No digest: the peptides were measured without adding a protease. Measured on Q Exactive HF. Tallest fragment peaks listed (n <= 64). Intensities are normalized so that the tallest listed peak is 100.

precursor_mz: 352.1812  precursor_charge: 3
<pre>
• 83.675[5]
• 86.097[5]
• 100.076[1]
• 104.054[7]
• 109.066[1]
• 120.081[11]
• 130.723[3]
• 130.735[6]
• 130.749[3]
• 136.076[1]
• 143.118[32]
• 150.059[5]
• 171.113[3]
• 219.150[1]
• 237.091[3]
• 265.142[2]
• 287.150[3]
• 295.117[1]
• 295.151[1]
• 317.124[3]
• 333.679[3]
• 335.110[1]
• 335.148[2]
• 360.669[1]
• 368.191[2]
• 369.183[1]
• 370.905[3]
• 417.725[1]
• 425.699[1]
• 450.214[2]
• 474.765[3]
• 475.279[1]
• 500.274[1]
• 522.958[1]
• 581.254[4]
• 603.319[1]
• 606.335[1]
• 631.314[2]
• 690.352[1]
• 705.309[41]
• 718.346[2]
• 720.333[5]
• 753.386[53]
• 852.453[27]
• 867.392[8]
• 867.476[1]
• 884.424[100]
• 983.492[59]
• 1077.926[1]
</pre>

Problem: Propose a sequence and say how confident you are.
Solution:
1. AVFRGRMSM (0.99)

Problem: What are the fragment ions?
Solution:
y1+: 150.059
y2+: 237.091
y5+: 581.254
y6++: 369.183
y7+: 884.424
y8+: 983.492
b2+: 171.113
y6-NH3+: 720.333
y6-NH3++: 360.669
y7-NH3+: 867.392
a2+: 143.118
imm. M: 104.054
imm. F: 120.081

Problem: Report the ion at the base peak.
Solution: At m/z 884.424 the ion is y7+, which denotes the last 7 residues (FRGRMSM), charge 1+.

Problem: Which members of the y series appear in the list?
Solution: y1, y2, y5, y6, y7 and y8.

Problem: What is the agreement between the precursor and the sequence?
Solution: Theoretical m/z = 352.1810, thus error = +0.5 ppm.

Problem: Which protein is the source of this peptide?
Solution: Tubulin beta-4A chain (TUBB4A, P04350), residues 315 to 323; the same sequence is also encoded elsewhere (other genes: 2).